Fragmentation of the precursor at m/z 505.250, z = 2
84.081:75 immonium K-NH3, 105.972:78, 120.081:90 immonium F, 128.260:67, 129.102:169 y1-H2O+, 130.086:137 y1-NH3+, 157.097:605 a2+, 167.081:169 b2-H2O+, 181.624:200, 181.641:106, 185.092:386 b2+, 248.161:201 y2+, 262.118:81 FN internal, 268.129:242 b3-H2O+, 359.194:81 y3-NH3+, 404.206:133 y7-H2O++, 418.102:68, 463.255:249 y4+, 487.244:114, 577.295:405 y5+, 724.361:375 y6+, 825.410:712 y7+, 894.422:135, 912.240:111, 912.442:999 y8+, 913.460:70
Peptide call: PSTFNSQTK (0.99)
PTMs: none | Share of listed intensity explained: 84% | Cleavages seen: 6 of 8 | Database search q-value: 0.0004 | From protein: Cysteine-rich repeat secretory protein 38 (CRRSP38, Q9LRJ9) | Location: 157-165 | Protein's organism: Arabidopsis thaliana

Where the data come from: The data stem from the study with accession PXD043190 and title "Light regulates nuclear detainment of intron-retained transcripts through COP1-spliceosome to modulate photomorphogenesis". Organism of origin: Arabidopsis thaliana. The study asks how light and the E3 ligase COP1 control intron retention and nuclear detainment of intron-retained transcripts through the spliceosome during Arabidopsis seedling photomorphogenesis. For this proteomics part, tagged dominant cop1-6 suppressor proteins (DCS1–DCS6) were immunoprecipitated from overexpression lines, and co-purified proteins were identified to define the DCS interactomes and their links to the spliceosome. Sample details: genotype: DCS2 overexpression (YFP tag); treatment: immunoprecipitation bait DCS2 (YFP tag). Digestion enzyme: trypsin. Acquired on Orbitrap Fusion with HCD.